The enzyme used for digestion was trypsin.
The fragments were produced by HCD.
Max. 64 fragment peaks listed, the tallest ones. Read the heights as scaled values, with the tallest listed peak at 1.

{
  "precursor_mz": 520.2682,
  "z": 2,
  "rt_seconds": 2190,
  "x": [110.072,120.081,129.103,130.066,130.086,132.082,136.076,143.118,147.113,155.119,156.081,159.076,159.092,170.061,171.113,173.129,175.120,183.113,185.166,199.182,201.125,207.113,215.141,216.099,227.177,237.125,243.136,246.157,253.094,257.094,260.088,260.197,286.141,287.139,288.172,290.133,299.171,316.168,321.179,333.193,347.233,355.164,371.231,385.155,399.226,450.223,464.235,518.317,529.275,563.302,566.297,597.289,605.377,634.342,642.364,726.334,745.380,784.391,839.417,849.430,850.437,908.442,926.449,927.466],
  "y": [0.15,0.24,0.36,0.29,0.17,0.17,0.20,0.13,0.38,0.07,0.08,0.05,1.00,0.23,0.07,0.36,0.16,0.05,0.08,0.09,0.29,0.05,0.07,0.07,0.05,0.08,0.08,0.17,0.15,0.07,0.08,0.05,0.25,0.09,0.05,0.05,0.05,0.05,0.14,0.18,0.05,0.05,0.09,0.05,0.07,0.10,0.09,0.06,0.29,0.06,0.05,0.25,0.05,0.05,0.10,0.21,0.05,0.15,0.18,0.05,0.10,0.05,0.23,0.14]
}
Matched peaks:
y1 +K 147.113
y3 +SS 321.179
y4 +E 450.223
y5 +F 597.289
y6 +E 726.334
y7 +L 839.417
y8 +S 926.449
b2 +LS 201.125
y1-H2O 129.103
y1-NH3 130.086
y8-H2O 908.442
b2-H2O 183.113
a2 173.129
Imm-F 120.081
Sequence: LSLEFESSK (confidence 0.99)
Bonds covered: 7 of 8
Observed mass: 1038.522 Da
Residues whose order the peaks leave open: none
Probably mixed in: LGDIIPADAR/2 at m/z 520.79, with b2 171.113, y1 175.120, y2 246.157, b3 286.141, b4 399.226, y5 529.275, y6 642.364